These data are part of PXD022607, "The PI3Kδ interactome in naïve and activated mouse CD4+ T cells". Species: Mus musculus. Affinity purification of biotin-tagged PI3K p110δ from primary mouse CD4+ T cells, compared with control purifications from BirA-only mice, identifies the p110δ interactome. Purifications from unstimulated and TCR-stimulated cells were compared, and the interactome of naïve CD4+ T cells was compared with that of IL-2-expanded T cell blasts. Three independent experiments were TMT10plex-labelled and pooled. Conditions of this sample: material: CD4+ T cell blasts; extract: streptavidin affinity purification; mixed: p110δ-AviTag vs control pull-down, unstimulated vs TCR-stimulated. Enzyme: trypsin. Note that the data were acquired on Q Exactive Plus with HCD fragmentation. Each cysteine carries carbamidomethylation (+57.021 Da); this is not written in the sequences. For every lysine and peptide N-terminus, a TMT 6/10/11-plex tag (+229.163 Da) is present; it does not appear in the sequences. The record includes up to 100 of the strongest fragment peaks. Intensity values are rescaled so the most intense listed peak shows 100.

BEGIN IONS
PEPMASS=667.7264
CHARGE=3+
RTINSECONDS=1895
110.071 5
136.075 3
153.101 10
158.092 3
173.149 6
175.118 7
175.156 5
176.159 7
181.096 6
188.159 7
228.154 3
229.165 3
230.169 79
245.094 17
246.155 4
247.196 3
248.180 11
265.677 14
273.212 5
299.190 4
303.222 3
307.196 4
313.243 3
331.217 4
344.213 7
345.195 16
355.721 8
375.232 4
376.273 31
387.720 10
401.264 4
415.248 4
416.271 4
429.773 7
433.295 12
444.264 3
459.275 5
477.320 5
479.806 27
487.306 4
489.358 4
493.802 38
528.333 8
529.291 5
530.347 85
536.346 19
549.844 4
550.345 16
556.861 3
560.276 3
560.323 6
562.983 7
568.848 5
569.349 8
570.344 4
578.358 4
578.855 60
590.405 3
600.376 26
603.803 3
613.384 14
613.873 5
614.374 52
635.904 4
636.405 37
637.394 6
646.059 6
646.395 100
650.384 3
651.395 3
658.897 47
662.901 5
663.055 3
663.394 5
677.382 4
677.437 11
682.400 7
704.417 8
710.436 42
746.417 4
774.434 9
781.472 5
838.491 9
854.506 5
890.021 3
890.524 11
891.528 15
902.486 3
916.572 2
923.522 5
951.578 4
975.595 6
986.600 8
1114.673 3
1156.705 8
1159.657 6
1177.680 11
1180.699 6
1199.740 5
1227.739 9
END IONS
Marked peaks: y1 +K at 376.273; y2 +G at 433.295; y3 +P at 530.347; y3^2+ at 265.677; y4 +M(+15.99) at 677.382; y5 +P at 774.434; y5^2+ at 387.720; y7 +GA at 902.486; b1 +D at 345.195; b2 +V at 444.264; b3^2+ +K at 401.264; b4^2+ +G at 429.773; b5 +Q at 986.600; b5^2+ at 493.802; b6^2+ +I at 550.345; b7 +G at 1156.705; b7^2+ at 578.855; b8 +A at 1227.739; b8^2+ at 614.374; b9^2+ +P at 662.901; y4-CH4SO at 613.384; y5-CH4SO at 710.436; y5-CH4SO^2+ at 355.721; y6-CH4SO at 781.472; y7-CH4SO at 838.491; y8-CH4SO at 951.578; b7-NH3^2+ at 570.344; a2 at 416.271; a8 at 1199.740; precursor-CH4SO^3+ at 646.395; whole tag at 230.169
Peptide: DVKGQIGAPM(+15.99)PGK
Conf.: confident
Other contenders: n/a
Modified residues: oxidation on M10 | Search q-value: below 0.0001 | Measured neutral mass: 2000.157 Da